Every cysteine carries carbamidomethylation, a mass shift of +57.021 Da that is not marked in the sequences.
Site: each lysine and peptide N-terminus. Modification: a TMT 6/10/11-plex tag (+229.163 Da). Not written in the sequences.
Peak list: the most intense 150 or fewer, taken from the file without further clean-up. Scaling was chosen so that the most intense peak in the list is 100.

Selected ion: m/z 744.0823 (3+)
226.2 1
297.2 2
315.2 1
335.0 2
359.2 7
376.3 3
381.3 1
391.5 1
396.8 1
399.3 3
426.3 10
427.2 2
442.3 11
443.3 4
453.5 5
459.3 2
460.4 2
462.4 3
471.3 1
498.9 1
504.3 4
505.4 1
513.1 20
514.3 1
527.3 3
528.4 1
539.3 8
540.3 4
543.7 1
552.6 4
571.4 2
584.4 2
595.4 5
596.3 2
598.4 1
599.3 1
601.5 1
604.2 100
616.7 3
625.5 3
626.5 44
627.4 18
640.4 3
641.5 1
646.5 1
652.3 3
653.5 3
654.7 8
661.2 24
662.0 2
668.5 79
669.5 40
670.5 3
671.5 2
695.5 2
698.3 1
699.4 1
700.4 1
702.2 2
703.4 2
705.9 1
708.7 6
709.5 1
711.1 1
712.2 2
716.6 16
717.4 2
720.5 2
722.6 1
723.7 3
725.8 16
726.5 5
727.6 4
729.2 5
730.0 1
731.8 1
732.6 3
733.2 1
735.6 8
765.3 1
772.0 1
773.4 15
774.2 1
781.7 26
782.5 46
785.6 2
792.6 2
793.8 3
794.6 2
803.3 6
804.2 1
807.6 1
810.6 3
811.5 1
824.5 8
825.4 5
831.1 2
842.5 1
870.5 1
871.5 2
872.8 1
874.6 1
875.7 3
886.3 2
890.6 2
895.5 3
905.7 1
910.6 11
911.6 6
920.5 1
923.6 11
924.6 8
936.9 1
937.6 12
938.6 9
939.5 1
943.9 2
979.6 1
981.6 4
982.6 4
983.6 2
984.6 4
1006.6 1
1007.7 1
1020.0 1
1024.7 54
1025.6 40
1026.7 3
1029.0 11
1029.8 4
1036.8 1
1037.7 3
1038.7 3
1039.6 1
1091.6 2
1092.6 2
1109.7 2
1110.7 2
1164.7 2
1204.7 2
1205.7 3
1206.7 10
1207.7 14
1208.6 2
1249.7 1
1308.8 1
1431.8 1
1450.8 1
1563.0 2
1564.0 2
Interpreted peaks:
* 442.3 = y(4)
* 668.5 = y(6)
* 335.0 = y(6)++
* 910.6 = y(8)
* 981.6 = y(9)
* 1206.7 = y(11)
* 604.2 = y(11)++
* 654.7 = y(12)++
* 359.2 = b(1)
* 626.5 = b(4)
* 810.6 = b(6)
* 923.6 = b(7)
* 1024.7 = b(8)
* 513.1 = b(8)++
* 625.5 = b(10)++
* 661.2 = b(11)++
* 725.8 = b(12)++
* 1029.0 = b(18)++
* 716.6 = b(12)-H2O++
* 695.5 = a(5)
* 781.7 = y(7) or b(13)++
* 443.3 = y(4) 13C
* 627.4 = b(4) 13C
* 669.5 = y(6) 13C
* 811.5 = b(6) 13C
* 911.6 = y(8) 13C
* 924.6 = b(7) 13C
* 1025.6 = b(8) 13C
Proposed peptide: EPGIPSLTPQAELPEPAVR (very high)
PTMs: only the fixed ones; Calculated monoisotopic mass: 2229.2208 Da; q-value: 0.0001; Protein: Histone-lysine N-methyltransferase, H3 lysine-36 specific (NSD1, Q96L73); Order not shown by the fragments: P2-I4, P5-S6, P9-Q10, P14-E15, P16-V18

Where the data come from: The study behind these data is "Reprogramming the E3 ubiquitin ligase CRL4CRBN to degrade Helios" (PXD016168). Species sampled: Homo sapiens. Digestion was done with trypsin. Recorded with CID fragmentation (instrument: Orbitrap Fusion Lumos). Fragment tolerance: 0.5 m/z.